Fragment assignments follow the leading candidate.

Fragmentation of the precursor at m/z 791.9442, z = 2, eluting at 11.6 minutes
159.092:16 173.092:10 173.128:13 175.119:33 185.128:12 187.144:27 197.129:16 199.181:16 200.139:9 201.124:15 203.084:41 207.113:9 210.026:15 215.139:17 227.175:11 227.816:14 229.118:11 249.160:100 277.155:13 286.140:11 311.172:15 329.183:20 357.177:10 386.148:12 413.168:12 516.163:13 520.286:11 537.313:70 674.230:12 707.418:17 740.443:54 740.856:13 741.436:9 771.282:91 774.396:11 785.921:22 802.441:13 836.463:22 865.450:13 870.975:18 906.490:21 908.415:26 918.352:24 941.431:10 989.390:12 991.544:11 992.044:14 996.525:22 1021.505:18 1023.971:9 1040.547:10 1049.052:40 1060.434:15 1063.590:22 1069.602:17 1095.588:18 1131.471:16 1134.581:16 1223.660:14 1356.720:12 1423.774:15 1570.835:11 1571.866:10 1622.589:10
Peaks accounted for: y1 175.12; y6 740.44; y9 1069.60; y12 1356.72; b2 227.18; a2 199.18
Possible sequences:
1. LLSAESEIPLQNLR (probable, 90%)
Modified residues: none | Chemical formula: C69H119N19O23 | Monoisotopic mass: 1581.8726 Da | Precursor error: +0.8 ppm | Observed mass: 1581.874 Da
Probable co-eluting peptide: YLDGLAGLFTVQVGHGREEIAK (3+, m/z 791.76): b2 277.16; y7 802.44; y9 996.53; y10 1095.59; y13 1423.77; y14 1570.84

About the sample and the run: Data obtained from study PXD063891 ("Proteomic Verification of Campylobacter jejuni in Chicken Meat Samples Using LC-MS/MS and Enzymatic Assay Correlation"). Colonies lysed in urea or SDS loading buffer with heat, short SDS-PAGE stacking into one band, in-gel trypsin digestion, desalting; nanoLC C18 20-min gradient, Orbitrap Exploris 240 positive mode DDA. Recorded for this sample: material: bacterial colonies isolated from retail chicken meat; medium: selective agar, microaerobic, 37 °C; extract: whole-cell lysate, in-gel trypsin digest. Proteolytic enzyme: trypsin. Spectra were acquired on Orbitrap Exploris 240.